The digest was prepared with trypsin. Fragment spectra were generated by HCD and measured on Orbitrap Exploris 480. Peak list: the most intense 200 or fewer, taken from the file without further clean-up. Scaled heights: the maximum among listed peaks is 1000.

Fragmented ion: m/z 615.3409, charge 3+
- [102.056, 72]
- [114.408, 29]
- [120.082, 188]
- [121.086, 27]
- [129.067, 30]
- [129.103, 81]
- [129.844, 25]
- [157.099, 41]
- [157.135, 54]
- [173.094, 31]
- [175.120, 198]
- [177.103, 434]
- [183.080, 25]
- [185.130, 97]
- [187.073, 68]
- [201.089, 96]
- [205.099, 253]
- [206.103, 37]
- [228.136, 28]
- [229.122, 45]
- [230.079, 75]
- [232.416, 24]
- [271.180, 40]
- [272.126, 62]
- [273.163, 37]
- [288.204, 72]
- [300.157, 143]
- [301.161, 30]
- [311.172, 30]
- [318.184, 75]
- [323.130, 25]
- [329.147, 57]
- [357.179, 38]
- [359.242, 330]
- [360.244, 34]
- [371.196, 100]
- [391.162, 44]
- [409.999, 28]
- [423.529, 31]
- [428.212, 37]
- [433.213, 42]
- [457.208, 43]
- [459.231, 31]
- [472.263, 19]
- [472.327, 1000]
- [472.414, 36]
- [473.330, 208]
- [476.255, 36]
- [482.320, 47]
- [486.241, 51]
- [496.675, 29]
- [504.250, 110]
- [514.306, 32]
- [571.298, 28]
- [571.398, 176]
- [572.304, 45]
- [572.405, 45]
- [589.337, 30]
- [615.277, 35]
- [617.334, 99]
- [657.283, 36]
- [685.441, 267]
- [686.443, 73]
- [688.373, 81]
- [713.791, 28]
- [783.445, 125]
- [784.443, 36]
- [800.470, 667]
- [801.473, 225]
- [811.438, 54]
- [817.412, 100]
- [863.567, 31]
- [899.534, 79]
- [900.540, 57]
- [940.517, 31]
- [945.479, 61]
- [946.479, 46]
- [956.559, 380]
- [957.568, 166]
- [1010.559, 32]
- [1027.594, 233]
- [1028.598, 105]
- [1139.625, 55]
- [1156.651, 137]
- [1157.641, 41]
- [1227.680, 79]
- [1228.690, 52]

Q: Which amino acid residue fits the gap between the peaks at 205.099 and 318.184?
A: The match is leucine or isoleucine (L/I): gap 113.085, residue mass 113.084.

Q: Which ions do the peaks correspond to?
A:
- y1 +R, 175.120
- y2 +L, 288.204
- y3 +A, 359.242
- y4 +L, 472.327
- y5 +V, 571.398
- y6 +N, 685.441
- y7 +D, 800.470
- y8 +V, 899.534
- y9 +G, 956.559
- y10 +A, 1027.594
- y10^2+, 514.306
- y11 +E, 1156.651
- y12 +A, 1227.680
- b2 +GF, 205.099
- b3 +L, 318.184
- b4 +D, 433.213
- b5 +A, 504.250
- b6 +L, 617.334
- b7 +A, 688.373
- b8 +E, 817.412
- b10 +AG, 945.479
- y2-17, 271.180
- y7-17, 783.445
- y10-17, 1010.559
- y11-17, 1139.625
- b5-18, 486.241
- a2, 177.103
- a5, 476.255
- a6, 589.337
- internal-AG, 129.067
- internal-GV-28, 129.103
- internal-GV, 157.099
- internal-AL-28, 157.135
- internal-AE-28, 173.094
- internal-AE-18, 183.080
- internal-AL, 185.130
- internal-DA, 187.073
- internal-AE, 201.089
- internal-AGV, 228.136
- internal-LD, 229.122
- internal-DN, 230.079
- internal-AEA, 272.126
- internal-LDA, 300.157
- internal-VDN, 329.147
- internal-EAGV, 357.179
- internal-DALA, 371.196
- imm E, 102.056
- imm F, 120.082
- imm F isotope, 121.086
- b2 isotope, 206.103
- internal-LDA isotope, 301.161
- y3 isotope, 360.244
- y4 isotope, 473.330
- y5 isotope, 572.405
- y6 isotope, 686.443
- y7-17 isotope, 784.443
- y7 isotope, 801.473
- y8 isotope, 900.540
- b10 isotope, 946.479
- y9 isotope, 957.568
- y10 isotope, 1028.598
- y12 isotope, 1228.690

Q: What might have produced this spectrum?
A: GFLDALAEAGVDNVLALR
Assignment confidence: near certain
Runners-up: n/a

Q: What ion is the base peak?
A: m/z 472.327 is y4: the last 4 residues (LALR), charge 1+.

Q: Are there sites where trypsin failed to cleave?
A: No, none.